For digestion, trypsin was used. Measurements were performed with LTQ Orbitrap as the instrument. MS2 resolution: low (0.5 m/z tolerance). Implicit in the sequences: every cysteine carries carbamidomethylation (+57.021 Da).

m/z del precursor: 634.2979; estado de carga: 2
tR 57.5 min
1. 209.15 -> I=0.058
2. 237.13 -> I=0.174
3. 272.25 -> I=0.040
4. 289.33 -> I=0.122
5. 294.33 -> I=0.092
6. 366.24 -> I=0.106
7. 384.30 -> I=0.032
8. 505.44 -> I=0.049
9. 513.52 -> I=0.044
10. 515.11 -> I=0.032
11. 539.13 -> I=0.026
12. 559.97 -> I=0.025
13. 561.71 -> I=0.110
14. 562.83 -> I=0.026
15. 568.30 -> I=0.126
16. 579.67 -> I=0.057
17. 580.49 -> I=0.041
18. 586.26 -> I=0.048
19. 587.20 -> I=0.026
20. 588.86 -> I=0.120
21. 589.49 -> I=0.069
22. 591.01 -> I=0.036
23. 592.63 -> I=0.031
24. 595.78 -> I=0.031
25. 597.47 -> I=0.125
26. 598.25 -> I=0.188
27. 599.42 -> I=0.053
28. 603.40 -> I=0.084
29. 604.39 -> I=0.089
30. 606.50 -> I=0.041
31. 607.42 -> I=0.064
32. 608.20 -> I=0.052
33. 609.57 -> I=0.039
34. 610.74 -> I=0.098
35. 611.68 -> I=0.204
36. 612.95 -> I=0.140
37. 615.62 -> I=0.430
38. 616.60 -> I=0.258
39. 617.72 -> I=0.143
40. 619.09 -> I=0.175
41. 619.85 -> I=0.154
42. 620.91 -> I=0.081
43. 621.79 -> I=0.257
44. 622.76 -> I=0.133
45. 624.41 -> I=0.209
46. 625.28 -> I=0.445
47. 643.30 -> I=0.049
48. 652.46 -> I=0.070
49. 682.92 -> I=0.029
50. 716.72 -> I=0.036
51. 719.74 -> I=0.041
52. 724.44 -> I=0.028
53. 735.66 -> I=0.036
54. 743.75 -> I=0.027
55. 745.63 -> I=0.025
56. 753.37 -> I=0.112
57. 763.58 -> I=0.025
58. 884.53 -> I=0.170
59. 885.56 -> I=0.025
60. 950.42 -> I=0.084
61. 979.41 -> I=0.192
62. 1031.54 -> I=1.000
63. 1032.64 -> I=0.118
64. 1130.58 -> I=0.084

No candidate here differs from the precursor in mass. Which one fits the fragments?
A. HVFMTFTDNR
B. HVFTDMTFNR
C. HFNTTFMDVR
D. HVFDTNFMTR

Choice A (HVFMTFTDNR).

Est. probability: 99%
Fragment assignments: 209.15 (a2); 237.13 (b2); 272.25 (y2-NH3); 289.33 (y2); 366.24 (b3-H2O); 384.30 (b3); 505.44 (y4); 598.25 (b5-H2O); 599.42 (b5-H2O iso1); 625.28 (p-H2O++); 652.46 (y5); 753.37 (y6); 763.58 (b6); 884.53 (y7); 885.56 (y7 iso1); 979.41 (b8); 1031.54 (y8); 1032.64 (y8 iso1); 1130.58 (y9)